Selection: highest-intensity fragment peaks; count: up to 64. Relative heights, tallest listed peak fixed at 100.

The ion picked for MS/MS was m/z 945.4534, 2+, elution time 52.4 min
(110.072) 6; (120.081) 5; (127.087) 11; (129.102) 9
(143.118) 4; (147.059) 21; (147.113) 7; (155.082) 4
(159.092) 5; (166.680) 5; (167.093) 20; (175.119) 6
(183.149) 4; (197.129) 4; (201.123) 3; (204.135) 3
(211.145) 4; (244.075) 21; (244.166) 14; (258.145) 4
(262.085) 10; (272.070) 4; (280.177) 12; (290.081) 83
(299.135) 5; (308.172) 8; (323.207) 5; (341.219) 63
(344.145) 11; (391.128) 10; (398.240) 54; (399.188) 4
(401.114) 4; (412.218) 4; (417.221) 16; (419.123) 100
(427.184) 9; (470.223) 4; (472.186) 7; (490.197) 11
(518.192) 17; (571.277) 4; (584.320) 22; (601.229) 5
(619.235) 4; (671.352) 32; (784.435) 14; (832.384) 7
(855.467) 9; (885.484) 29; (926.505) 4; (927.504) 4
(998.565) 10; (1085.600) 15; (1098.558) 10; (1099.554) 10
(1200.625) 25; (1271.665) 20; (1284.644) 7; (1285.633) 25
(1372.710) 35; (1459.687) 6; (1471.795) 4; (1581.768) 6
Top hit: (carb)-MDEVTADSITLSWGPPK, probability 99%
Modified residues: carbamylation on the N-terminus
Formula: C82H128N20O29S
Mass error: +2.4 ppm
Explained intensity: 72%
Cleavages seen: 15 of 16
Species: Homo sapiens
Neutral mass: 1888.892 Da
Peaks accounted for: 419.123 = b3; 290.081 = b2; 341.219 = y3; 398.240 = y4; 1372.710 = y13; 671.352 = y6; 885.484 = y8; 1200.625 = y11; 584.320 = y5; 147.059 = a1; 1271.665 = y12; 518.192 = b4; 1085.600 = y10; 784.435 = y7; 244.166 = y2; 344.145 = int DEV; 127.087 = int GP-CO; 490.197 = a4; 262.085 = a2; 998.565 = y9; 391.128 = a3; 129.102 = y1-H2O; 147.113 = y1; 323.207 = y3-H2O; 159.092 = immonium W; 601.229 = b5-H2O; 155.082 = int GP; 619.235 = b5; 272.070 = b2-H2O; 401.114 = b3-H2O; 201.123 = int VT

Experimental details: Derived from Homo sapiens. Proteins were cut into peptides with trypsin. These are HCD spectra.